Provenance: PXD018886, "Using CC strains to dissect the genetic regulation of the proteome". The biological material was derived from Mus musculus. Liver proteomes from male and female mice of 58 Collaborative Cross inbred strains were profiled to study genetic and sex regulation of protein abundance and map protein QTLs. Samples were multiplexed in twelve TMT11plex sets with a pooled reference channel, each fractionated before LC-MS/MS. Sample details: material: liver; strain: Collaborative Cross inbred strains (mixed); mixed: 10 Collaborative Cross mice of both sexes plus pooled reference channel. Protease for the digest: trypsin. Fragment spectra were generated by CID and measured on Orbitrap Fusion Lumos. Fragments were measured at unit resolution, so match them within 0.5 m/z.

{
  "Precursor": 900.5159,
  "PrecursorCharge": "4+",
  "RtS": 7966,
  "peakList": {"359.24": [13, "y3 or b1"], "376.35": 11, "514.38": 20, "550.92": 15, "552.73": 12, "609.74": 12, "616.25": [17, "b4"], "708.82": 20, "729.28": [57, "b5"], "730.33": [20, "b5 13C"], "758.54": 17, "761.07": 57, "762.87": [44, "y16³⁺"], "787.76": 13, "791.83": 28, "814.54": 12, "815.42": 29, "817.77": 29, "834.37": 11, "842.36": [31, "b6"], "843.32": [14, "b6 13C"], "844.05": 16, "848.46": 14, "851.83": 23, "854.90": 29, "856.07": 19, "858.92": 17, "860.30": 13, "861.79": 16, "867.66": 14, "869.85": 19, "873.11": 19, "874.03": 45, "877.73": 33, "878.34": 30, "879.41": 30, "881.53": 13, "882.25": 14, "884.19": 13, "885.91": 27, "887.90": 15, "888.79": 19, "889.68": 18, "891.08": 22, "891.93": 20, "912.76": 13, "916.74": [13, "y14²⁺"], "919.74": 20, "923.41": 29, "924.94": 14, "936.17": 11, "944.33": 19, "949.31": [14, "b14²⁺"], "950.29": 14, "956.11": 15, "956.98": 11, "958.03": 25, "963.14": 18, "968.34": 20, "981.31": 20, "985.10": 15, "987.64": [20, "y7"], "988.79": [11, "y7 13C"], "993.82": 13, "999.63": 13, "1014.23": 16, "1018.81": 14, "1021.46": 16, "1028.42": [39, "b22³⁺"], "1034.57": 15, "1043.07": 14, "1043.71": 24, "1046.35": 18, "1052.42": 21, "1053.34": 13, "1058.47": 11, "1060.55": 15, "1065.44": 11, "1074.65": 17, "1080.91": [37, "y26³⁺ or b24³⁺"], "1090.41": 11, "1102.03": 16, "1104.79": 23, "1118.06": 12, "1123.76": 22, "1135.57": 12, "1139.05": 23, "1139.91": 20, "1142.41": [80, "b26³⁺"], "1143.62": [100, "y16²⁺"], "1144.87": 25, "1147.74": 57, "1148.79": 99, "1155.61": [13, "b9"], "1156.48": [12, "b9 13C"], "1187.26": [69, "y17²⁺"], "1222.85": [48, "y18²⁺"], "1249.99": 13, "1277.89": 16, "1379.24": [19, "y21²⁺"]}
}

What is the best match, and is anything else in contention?
(+229.16)-EISGIINAQASPK(+229.16)EEC(+57.02)ALEIIK(+229.16)GTALR
Conf.: 0.99
Lower-ranked matches: none

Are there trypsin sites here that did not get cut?
The enzyme failed to cut after K13 and K22, giving a count of 2.

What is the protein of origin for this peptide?
11-beta-hydroxysteroid dehydrogenase 1 (Hsd11b1, P50172), residues 226 to 252.